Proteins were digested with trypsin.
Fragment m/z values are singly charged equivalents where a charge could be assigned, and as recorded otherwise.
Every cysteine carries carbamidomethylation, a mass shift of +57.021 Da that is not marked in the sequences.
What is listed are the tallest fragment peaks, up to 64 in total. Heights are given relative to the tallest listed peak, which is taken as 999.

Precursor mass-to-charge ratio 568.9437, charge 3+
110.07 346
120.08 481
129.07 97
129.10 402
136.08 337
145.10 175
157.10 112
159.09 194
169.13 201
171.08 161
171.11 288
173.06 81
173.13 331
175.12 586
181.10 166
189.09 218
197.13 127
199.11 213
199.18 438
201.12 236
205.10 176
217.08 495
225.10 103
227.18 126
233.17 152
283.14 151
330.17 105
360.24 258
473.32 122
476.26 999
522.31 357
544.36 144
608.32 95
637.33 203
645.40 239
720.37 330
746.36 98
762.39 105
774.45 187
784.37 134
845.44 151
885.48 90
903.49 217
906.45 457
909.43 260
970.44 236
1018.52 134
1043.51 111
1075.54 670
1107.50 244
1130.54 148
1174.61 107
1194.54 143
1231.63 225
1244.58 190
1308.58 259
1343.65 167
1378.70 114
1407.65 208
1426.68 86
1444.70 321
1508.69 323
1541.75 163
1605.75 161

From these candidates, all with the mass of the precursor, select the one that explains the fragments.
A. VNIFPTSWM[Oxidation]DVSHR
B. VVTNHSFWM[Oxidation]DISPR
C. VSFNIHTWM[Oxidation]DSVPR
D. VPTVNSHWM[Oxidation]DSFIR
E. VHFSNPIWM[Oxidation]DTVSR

Candidate D: VPTVNSHWM[Oxidation]DSFIR. Tally of matched b and y ions: 3 for A, 2 for B, 2 for C, 11 for D and 2 for E.

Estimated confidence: 99%
Explained peaks:
ion	m/z
immonium H	110.07
immonium F	120.08
immonium W	159.09
a2	169.13
y1	175.12
b2	197.13
y5	637.33
y6-CH4SO	720.37
y6	784.37
y7-CH4SO	906.45
y7	970.44
y8-CH4SO	1043.51
y8	1107.50
y9-CH4SO	1130.54
y9	1194.54
y10-CH4SO	1244.58
y10	1308.58
y11-CH4SO	1343.65
y11	1407.65
y12-CH4SO	1444.70
y12	1508.69
y13-CH4SO	1541.75
y13	1605.75